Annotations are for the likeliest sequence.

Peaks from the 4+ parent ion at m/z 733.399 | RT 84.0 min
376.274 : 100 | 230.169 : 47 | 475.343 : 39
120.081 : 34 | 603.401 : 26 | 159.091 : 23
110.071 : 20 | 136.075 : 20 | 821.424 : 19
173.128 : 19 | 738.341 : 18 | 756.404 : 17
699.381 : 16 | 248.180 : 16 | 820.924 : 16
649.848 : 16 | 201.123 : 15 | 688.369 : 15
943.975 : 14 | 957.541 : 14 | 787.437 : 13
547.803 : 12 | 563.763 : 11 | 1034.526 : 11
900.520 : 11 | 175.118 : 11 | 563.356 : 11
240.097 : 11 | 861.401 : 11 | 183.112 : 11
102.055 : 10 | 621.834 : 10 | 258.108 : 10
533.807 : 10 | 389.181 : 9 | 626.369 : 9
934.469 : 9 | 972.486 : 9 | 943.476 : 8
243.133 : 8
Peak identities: 102.06 E immonium; 110.07 H immonium; 120.08 F immonium; 173.13 int. LS-CO; 183.11 int. LS-H2O; 201.12 int. LS; 230.17 whole tag; 240.10 int. EQ-H2O; 243.13 int. LE; 258.11 int. EQ; 376.27 y1; 475.34 y2; 547.80 b8 2+; 603.40 y3; 649.85 b10 2+; 688.37 b4; 699.38 b11 2+; 756.40 b12 2+; 787.44 b5; 820.92 b13 2+; 821.42 b13 2+ isotope; 900.52 b6; 934.47 b16-H2O 2+; 943.48 b16 2+; 943.98 b16 2+ isotope; 957.54 b7; 1034.53 b18-H2O 2+
Candidate peptides:
1. (tmt)-TVEEVLGHFGVNESTGLSLEQVK(tmt) - 99%
Elemental formula: C124[13C]8H214N30[15N]2O42; Share of listed intensity explained: 76%; Bond coverage: 13 of 22; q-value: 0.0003; From protein: Sarcoplasmic/endoplasmic reticulum calcium ATPase 2 (Atp2a2, O55143); Organism: Mus musculus; Precursor neutral mass: 2929.567 Da; Order not shown by the fragments: T1-E4, F9-G10, S14-G16, L17-E20

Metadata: Sample: Mus musculus. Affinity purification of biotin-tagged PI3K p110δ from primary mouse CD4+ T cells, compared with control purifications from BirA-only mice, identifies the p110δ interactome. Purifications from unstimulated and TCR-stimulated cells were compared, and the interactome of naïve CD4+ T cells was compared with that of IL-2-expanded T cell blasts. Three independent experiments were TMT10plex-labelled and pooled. Conditions of this sample: material: CD4+ T cell blasts; extract: streptavidin affinity purification; mixed: p110δ-AviTag vs control pull-down, unstimulated vs TCR-stimulated. Proteins were subjected to digestion with trypsin. Mass spectrometer Q Exactive Plus, fragmentation HCD.